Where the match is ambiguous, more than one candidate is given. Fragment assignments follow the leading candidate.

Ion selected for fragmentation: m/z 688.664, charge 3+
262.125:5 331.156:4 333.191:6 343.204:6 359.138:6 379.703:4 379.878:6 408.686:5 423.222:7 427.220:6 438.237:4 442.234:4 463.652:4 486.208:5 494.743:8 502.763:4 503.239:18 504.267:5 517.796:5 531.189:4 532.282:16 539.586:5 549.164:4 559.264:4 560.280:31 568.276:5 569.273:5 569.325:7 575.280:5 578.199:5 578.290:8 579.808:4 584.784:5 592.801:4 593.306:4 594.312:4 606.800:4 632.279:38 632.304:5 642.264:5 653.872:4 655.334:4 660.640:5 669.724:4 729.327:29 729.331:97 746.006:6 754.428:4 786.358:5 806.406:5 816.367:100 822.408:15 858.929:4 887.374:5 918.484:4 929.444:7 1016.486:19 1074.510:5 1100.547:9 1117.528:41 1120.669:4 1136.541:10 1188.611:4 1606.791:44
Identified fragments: 343.204 = y(3) | 503.239 = y(4) | 632.279 = y(5) | 729.331 = y(6) | 816.367 = y(7) | 408.686 = y(7) 2+ | 929.444 = y(8) | 578.290 = b(5) | 822.408 = b(7) | 568.276 = b(10) 2+ | 486.208 = y(4)-NH3 | 423.222 = b(4)-H2O | 560.280 = b(5)-H2O | 1016.486 = b(9)-H2O | 1117.528 = b(10)-H2O | 559.264 = b(10)-H2O 2+
Interpretation: EPTIHPFPDTISPEC(+57.02)PAR
Est. probability: 0.90
Mods: carbamidomethylation on C15 | Calculated monoisotopic mass: 2062.9782 Da | Cleavages seen: 8 of 17 | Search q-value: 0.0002 | Residues the ladder does not order: E1-H5, P6-F7, P8-T10, P16-R18

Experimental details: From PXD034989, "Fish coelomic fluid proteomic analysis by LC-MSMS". Proteins were subjected to digestion with trypsin. Instrument of acquisition: timsTOF Pro.